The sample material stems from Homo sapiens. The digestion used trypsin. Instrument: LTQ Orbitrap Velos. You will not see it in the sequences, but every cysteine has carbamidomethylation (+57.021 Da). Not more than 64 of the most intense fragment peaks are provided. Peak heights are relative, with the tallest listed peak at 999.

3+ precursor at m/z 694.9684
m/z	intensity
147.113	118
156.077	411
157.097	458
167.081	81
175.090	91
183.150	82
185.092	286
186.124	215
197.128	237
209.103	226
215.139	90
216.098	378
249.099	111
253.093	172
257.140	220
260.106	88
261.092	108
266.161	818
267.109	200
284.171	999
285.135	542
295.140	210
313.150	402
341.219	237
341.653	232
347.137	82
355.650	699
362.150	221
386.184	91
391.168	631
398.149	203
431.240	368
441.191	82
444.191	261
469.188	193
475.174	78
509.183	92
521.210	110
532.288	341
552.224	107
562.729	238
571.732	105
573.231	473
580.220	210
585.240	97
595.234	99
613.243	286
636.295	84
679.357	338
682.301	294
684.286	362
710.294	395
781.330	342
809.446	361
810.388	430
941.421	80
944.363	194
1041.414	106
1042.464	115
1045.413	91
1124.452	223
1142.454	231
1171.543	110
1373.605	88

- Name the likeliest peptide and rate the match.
  1. PSQMEHAMETMMFTFHK - 0.99

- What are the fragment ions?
  147.113,y1
284.171,y2
431.240,y3
532.288,y4
679.357,y5
810.388,y6
1373.605,y11
185.092,b2
313.150,b3
444.191,b4
573.231,b5
710.294,b6
355.650,b6^2
781.330,b7
391.168,b7^2
1041.414,b9
521.210,b9^2
1142.454,b10
571.732,b10^2
266.161,y2-18
167.081,b2-18
295.140,b3-18
347.137,b6-17^2
1124.452,b10-18
562.729,b10-18^2
157.097,a2
682.301,a6
209.103,int(HA)
216.098,int(SQ)
249.099,int(EH-18)
257.140,int(FH-28)
260.106,int(QM)
261.092,int(ME)
267.109,int(EH)
285.135,int(FH)
386.184,int(TFH)
398.149,int(MEH)
469.188,int(MEHA)

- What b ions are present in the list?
  b2, b3, b4, b5, b6, b7, b9 and b10.

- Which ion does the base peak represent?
  The peak at m/z 284.171 is assigned to y2, which represents the last 2 residues (HK), charge 1+.

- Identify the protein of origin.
  Protein S100-A10 (S100A10, P60903), residues 2 to 18.